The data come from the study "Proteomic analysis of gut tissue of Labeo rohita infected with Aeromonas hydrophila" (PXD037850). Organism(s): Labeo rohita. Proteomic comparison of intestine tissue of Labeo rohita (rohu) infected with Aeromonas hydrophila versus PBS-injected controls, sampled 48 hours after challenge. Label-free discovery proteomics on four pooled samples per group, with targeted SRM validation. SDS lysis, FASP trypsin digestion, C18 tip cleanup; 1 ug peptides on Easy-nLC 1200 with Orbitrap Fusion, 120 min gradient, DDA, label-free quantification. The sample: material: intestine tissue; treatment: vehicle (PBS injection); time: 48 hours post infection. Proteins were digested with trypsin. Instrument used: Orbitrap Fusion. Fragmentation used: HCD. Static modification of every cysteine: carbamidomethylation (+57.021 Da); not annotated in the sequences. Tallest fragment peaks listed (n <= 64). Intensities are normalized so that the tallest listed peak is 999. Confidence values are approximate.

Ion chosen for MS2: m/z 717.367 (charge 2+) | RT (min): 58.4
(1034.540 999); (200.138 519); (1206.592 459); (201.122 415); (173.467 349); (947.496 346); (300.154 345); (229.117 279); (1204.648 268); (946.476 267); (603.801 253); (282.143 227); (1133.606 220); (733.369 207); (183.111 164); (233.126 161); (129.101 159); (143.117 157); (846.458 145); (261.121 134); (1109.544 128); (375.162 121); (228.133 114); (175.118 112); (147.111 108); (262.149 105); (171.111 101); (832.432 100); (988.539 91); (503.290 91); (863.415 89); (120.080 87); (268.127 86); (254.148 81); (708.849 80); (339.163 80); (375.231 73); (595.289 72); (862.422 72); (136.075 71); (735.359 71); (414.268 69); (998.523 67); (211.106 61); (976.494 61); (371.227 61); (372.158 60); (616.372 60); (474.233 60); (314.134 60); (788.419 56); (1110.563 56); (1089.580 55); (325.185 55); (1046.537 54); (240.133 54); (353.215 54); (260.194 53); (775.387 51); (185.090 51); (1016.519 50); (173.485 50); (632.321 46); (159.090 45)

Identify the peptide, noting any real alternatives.
NLPYNVTQDELK - almost certain, 99%

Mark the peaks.
200.138	a2
1206.592	y10
946.476	y8
603.801	y10 2+
733.369	y6
129.101	y1-H2O
1109.544	y9
375.162	int PYN
228.133	b2
147.111	y1
832.432	y7
708.849	precursor-NH3 2+
595.289	y10-NH3 2+
136.075	imm(Y)
211.106	b2-NH3
371.227	y3-H2O
474.233	int PYNV
325.185	b3
260.194	y2
632.321	y5
Looks chimeric with: EVAVSTETLQISR, charge 2, m/z 716.89; its peaks: y1 175.118, b2 229.117, y2 262.149, b3 300.154, y3 375.231, y4 503.290, y5 616.372, y7 846.458, y9 1034.540, y10 1133.606, y11 1204.648